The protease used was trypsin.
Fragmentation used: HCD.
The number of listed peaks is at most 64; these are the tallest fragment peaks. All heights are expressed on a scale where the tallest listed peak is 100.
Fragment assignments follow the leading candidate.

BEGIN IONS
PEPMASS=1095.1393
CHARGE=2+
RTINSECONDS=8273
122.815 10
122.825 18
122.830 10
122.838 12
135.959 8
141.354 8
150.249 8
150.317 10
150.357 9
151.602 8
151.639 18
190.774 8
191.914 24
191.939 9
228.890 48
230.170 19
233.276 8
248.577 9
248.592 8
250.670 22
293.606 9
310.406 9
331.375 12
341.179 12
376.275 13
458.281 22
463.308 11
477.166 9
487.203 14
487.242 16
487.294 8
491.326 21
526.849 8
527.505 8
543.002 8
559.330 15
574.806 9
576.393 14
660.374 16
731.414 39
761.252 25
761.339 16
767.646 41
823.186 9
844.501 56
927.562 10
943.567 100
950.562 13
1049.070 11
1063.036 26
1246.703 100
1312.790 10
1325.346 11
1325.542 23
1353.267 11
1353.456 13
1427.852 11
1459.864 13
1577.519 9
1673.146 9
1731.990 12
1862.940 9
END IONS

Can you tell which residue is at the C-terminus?
It is lysine (K).

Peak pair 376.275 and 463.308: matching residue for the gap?
It works out to 87.033, which fits serine (S) (residue mass 87.032).

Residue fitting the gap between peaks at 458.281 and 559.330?
The interval measures 101.049 and matches threonine (T), residue mass 101.048.

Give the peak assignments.
376.275 (y1); 463.308 (y2); 576.393 (y3); 950.562 (y7); 1246.703 (y10); 1731.990 (y15); 458.281 (b2); 559.330 (b3); 660.374 (b4); 731.414 (b5); 844.501 (b6); 943.567 (b7); 230.170 (intact tag)

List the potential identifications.
[+229.1629]-LDTTALVPAQTAAMISK[+229.1629]
Confidence in the match: 0.99

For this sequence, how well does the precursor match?
Compared with the calculated m/z (1095.1344), the error amounts to +4.5 ppm.

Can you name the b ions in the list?
b2, b3, b4, b5, b6 and b7.

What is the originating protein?
AAA family ATPase (BWR10_08965, A0A180BWU8), residues 137 to 153.

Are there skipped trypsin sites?
Count: 0.